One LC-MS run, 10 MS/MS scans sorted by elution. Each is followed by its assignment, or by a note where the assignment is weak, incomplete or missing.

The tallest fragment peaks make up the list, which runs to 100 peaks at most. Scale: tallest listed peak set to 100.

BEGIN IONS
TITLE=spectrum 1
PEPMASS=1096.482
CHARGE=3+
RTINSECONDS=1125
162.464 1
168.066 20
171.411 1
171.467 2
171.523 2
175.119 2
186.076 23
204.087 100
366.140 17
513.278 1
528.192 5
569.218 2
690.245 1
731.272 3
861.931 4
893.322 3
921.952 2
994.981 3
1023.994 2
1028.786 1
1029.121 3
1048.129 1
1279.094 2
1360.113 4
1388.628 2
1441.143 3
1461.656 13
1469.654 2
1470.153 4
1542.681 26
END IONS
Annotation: none made
Possible identities: no confident match

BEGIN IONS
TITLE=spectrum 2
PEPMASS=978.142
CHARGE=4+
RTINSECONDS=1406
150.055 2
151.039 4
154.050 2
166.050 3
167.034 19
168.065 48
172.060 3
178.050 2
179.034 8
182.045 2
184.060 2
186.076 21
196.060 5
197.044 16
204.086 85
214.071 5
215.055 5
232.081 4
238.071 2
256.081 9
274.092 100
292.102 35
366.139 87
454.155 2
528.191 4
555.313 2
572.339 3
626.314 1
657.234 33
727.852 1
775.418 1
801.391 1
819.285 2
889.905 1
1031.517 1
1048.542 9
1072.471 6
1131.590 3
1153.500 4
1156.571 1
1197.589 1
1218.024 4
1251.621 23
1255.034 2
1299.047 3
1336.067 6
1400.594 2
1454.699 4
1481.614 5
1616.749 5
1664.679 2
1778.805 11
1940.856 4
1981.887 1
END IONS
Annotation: y5 572.339, b8 801.391, y5-NH3 555.313, ox HexNAc-2H2O 168.065, ox HexNAc-H2O 186.076, ox HexNAc 204.086, ox NeuAc-H2O 274.092, ox NeuAc 292.102, ox HexHexNAc 366.139, ox Hex2HexNAc 528.191, Y1 2+ 626.314, ox HexHexNAcNeuAc 657.234, Y2 2+ 727.852, Y4 2+ 889.905, Y0 1048.542, Y1 1251.621, Y2 1454.699, Y3 1616.749, Y4 1778.805, Y5 1940.856
Possible identities: {"AFGSNPN(+2861.00)LTK": 0.90}
Calculated monoisotopic mass: 3908.5350 Da
Order taken from the database: A1-N5, P6-L8, T9-K10

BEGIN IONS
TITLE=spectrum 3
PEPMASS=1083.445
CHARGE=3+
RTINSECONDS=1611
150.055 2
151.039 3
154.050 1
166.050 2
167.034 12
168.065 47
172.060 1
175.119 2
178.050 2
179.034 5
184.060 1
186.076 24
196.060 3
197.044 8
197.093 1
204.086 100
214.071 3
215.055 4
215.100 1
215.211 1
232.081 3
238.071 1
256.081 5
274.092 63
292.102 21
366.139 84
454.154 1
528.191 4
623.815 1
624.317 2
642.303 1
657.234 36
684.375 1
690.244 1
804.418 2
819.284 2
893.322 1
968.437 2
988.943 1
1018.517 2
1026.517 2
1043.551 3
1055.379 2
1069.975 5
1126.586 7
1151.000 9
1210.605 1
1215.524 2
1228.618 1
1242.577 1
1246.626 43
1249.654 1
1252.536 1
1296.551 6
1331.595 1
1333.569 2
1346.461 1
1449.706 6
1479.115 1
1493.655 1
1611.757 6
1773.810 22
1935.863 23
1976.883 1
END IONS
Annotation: y1 175.119, b6 642.303, ox HexNAc-2H2O 168.065, ox HexNAc-H2O 186.076, ox HexNAc 204.086, ox NeuAc-H2O 274.092, ox NeuAc 292.102, ox HexHexNAc 366.139, ox Hex2HexNAc 528.191, Y1 2+ 623.815, ox HexHexNAcNeuAc 657.234, Y5 2+ 968.437, Y0 1043.551, Y1 1246.626, Y2 1449.706, Y3 1611.757, Y4 1773.810, Y5 1935.863, Y1 2+ 13C 624.317
Possible identities: {"LDVDQALN(+2204.77)R": 0.90}
Calculated monoisotopic mass: 3247.3132 Da
Order taken from the database: L1-A6, L7-N8

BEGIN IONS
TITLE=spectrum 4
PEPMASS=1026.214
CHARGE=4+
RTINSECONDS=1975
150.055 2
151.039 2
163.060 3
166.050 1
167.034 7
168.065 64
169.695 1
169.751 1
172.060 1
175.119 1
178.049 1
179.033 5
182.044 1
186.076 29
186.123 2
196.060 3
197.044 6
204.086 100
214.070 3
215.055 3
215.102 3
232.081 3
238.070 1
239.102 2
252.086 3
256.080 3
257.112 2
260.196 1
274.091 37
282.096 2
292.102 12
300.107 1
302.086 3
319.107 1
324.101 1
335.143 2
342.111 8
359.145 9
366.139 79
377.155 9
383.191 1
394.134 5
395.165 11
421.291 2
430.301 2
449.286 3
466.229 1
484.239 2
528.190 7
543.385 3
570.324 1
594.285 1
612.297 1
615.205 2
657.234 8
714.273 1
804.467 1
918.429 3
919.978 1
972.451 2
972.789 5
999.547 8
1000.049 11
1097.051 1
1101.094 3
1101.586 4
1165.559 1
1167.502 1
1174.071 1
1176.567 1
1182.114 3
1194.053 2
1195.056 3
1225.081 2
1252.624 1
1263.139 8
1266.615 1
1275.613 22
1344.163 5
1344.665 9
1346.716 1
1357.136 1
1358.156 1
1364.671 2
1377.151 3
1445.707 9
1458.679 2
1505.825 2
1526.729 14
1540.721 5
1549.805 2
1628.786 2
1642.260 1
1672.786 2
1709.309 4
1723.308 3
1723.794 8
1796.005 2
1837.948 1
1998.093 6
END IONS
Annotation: none made
Possible identities: unidentified

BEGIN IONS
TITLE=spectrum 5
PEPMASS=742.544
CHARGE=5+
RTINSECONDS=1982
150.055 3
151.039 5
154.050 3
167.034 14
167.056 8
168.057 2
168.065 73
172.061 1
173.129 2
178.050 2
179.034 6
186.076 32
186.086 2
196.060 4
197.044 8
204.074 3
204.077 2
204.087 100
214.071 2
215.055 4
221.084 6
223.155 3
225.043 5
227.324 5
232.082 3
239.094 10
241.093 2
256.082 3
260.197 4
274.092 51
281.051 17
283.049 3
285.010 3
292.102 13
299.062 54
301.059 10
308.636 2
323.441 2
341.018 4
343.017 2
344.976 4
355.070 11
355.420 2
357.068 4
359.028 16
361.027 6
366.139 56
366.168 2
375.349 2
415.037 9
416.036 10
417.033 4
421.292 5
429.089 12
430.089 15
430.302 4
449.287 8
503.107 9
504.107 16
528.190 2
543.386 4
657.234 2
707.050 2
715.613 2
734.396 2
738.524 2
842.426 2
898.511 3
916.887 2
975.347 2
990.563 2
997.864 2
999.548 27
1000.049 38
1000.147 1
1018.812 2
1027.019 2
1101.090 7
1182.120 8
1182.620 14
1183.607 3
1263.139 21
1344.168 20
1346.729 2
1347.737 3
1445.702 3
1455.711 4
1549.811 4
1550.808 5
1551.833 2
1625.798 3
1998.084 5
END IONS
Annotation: y2 260.197, y4 430.302, y5 543.386, y12 1346.729, b4 449.287, a4 421.292, ox HexNAc-2H2O 168.065, ox HexNAc-H2O 186.076, ox HexNAc 204.087, ox NeuAc-H2O 274.092, ox NeuAc 292.102, ox HexHexNAc 366.139, ox Hex2HexNAc 528.190, ox HexHexNAcNeuAc 657.234, Y2 3+ 734.396, Y4 3+ 842.426, Y1 2+ 999.548, Y2 2+ 1101.090, Y3 2+ 1182.120, Y4 2+ 1263.139, Y5 2+ 1344.168, Y1 1998.084, Y1 2+ 13C 1000.049, Y3 2+ 13C 1182.620, y12 13C 1347.737
Possible identities: {"VVLHPN(+1913.68)YSQVDIGLIK": 0.90}
Calculated monoisotopic mass: 3707.6810 Da
Order taken from the database: V1-H4, P5-D11, G13-L14, I15-K16

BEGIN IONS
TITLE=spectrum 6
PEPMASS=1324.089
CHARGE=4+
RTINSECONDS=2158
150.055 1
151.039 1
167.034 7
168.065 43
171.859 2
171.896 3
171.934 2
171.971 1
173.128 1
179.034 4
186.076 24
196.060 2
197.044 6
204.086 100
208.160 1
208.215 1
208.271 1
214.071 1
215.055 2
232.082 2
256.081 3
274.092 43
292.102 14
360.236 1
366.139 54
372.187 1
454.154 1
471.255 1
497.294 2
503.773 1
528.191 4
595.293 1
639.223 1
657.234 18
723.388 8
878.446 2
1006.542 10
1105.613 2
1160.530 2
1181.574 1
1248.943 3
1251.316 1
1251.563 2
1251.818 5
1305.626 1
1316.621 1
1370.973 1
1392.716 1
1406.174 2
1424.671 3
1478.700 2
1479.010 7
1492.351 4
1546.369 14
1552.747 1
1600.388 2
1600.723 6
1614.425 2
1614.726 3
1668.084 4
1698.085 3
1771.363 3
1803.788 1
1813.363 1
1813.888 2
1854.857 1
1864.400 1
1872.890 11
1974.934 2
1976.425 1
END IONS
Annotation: y3 360.236, y4 497.294, y6 723.388, y9 1006.542, y9 2+ 503.773, y10 1105.613, y13 1392.716, y14 1552.747, y24 2+ 1305.626, b4 372.187, b5 471.255, a2 173.128, ox HexNAc-2H2O 168.065, ox HexNAc-H2O 186.076, ox HexNAc 204.086, ox NeuAc-H2O 274.092, ox NeuAc 292.102, ox HexHexNAc 366.139, ox Hex2HexNAc 528.191, ox HexHexNAcNeuAc 657.234, Y1 3+ 1248.943, Y2 3+ 1316.621, Y4 3+ 1424.671, Y0 2+ 1771.363, Y1 2+ 1872.890
Possible identities: {"SLGNVN(+1751.62)FTVSAEALESQELC(+57.02)GTEVPSVPEHGRK": 0.90}
Calculated monoisotopic mass: 5292.3397 Da
Order taken from the database: S1-N4, N6-V9, S10-L19, G21-E23, P25-V27, P28-E29, G31-K33

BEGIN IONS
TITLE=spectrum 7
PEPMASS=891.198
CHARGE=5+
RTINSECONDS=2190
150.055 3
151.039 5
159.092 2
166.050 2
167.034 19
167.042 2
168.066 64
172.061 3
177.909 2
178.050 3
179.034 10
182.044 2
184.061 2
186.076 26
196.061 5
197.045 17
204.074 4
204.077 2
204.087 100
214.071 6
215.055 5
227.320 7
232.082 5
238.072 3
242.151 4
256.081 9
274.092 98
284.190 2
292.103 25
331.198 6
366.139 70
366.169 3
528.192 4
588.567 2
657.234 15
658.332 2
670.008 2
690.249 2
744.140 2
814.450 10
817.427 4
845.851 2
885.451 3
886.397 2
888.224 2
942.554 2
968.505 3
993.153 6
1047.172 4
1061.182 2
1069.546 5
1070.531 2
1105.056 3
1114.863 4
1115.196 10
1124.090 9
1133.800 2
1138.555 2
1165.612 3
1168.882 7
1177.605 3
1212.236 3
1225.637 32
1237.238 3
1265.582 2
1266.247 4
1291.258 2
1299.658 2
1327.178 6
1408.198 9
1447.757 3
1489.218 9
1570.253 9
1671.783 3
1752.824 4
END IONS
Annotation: y3 331.198, y7 814.450, y8 942.554, y12 1447.757, b2 242.151, b10 1177.605, ox HexNAc-2H2O 168.066, ox HexNAc-H2O 186.076, ox HexNAc 204.087, ox NeuAc-H2O 274.092, ox NeuAc 292.103, ox HexHexNAc 366.139, ox Hex2HexNAc 528.192, ox HexHexNAcNeuAc 657.234, Y1 3+ 817.427, Y4 3+ 993.153, Y5 3+ 1047.172, Y0 2+ 1124.090, Y1 2+ 1225.637, Y2 2+ 1327.178, Y3 2+ 1408.198, Y4 2+ 1489.218, Y5 2+ 1570.253
Possible identities: {"LQAPLN(+2204.77)YTEFQKPIC(+57.02)LPSK": 0.90}
Calculated monoisotopic mass: 4450.9494 Da
Order taken from the database: L1-Q2, A3-Y7, T8-F10, P13-L16, P17-K19

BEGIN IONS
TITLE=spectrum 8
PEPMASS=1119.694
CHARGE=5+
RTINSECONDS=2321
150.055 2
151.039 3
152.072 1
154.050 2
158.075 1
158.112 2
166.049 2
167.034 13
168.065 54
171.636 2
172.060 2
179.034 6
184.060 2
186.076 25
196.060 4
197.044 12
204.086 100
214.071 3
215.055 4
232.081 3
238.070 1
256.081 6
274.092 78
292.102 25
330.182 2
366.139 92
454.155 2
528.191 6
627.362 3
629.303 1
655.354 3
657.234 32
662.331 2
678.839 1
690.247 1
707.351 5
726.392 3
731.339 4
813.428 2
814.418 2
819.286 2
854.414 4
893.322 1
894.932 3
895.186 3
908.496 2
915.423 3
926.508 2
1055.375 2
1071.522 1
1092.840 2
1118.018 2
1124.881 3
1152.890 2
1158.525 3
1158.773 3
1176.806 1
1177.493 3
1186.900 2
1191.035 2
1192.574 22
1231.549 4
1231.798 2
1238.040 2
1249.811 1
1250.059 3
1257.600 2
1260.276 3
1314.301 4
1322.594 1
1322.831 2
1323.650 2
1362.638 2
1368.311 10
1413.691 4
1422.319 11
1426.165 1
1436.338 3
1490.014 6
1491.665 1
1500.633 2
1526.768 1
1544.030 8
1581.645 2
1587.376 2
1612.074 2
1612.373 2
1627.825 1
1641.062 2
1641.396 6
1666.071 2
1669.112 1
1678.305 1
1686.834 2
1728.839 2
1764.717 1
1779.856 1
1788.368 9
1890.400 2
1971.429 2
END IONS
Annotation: y6 731.339, y8 915.423, y9 1071.522, y10 1257.600, y10 2+ 629.303, y11 2+ 678.839, y12 1413.691, y12 2+ 707.351, y13 1526.768, y14 1627.825, y14 2+ 814.418, b6 655.354, b7 726.392, b8 813.428, b9 926.508, b3-H2O 330.182, b9-H2O 908.496, a6 627.362, ox HexNAc-2H2O 168.065, ox HexNAc-H2O 186.076, ox HexNAc 204.086, ox NeuAc-H2O 274.092, ox NeuAc 292.102, ox HexHexNAc 366.139, ox Hex2HexNAc 528.191, ox HexHexNAcNeuAc 657.234, Y0 3+ 1124.881, Y1 3+ 1192.574, Y2 3+ 1260.276, Y4 3+ 1368.311, Y5 3+ 1422.319, Y0 2+ 1686.834, Y1 2+ 1788.368
Possible identities: {"FSLLGHASISC(+57.02)TVENETIGVWRPSPPTC(+57.02)EK carrying about 2222 Da of N-glycan of unsettled composition": 0.90}

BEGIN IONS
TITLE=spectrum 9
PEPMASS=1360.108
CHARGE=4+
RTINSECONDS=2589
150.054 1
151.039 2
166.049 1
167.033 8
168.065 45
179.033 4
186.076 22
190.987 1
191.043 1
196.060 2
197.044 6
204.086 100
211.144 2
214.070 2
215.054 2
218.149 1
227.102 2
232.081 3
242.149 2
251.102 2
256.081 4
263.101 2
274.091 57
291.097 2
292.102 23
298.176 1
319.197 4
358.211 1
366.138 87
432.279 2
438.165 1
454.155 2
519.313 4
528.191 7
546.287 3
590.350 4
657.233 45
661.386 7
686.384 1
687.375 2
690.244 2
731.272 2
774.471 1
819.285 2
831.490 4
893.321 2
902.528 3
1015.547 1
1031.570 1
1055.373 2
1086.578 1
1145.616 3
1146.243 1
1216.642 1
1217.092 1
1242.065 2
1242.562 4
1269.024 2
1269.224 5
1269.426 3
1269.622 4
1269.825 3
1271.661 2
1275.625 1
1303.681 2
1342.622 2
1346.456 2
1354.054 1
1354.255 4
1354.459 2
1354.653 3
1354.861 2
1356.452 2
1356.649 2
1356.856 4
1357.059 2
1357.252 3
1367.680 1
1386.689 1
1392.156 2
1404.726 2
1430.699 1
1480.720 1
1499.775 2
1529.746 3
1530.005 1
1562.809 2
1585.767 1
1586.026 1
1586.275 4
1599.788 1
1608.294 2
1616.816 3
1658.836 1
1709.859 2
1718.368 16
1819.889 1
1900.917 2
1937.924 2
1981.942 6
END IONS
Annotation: y2 218.149, y3 319.197, y4 432.279, y5 519.313, y6 590.350, y7 661.386, y8 774.471, y9 831.490, y10 902.528, y11 1031.570, y12 1145.616, y13 1216.642, y14 1303.681, y15 1404.726, y17 1562.809, b2 242.149, b6 686.384, b9 1015.547, b10 1086.578, b12 1271.661, b13 1386.689, b14 1499.775, y18-H2O 1658.836, b17-H2O 1709.859, ox HexNAc-2H2O 168.065, ox HexNAc-H2O 186.076, ox HexNAc 204.086, ox NeuAc-H2O 274.091, ox NeuAc 292.102, ox HexHexNAc 366.138, ox Hex2HexNAc 528.191, ox HexHexNAcNeuAc 657.233, Y0 2+ 1616.816, Y1 2+ 1718.368, Y2 2+ 1819.889, Y3 2+ 1900.917, Y4 2+ 1981.942, int(PL) 211.144, int(SPL) 298.176, int(PLF) 358.211
Possible identities: {"IQSPLFTLDANADIGN(+2204.77)GTTSANEAGIAASITAK": 0.90}
Calculated monoisotopic mass: 5436.3984 Da
Order taken from the database: I1-Q2, S3-F6, T7-D9, N11-A12, G15-N16, G17-T18, A32-K33

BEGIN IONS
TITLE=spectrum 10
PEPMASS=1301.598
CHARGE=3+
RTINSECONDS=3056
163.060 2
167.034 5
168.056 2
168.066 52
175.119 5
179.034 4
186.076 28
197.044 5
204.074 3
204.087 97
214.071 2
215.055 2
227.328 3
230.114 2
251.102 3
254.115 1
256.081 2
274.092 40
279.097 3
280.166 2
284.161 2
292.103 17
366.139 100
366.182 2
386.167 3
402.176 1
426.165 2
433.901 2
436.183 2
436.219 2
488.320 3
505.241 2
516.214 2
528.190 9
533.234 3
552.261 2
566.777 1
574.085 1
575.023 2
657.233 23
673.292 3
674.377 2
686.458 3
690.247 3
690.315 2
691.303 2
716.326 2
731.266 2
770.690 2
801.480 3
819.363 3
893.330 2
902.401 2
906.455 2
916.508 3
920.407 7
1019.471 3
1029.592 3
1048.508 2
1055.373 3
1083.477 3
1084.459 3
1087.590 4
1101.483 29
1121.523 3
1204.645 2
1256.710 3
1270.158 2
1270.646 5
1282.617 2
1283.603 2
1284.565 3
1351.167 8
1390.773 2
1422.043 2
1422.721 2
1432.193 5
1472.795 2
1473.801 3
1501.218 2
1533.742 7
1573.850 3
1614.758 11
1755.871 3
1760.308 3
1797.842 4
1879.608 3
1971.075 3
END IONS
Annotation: y1 175.119, y4 488.320, y6 686.458, y7 801.480, y8 916.508, y9 1029.592, y11 1256.710, y13 1472.795, y14 1573.850, ox HexNAc-2H2O 168.066, ox HexNAc-H2O 186.076, ox HexNAc 204.087, ox HexHexNAc 366.139, ox Hex2HexNAc 528.190, Y1 2+ 1087.590, Y3 2+ 1270.158, Y4 2+ 1351.167, Y5 2+ 1432.193, Y0 1971.075, y13 13C 1473.801
Possible identities: {"AVNITSENLIDDVVSLIR carrying about 1931 Da of N-glycan of unsettled composition, taking the precursor as the M+1 isotope peak": 0.90}

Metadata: Experimental condition: material: plasma. Digestion protease: trypsin. Fragmented using HCD.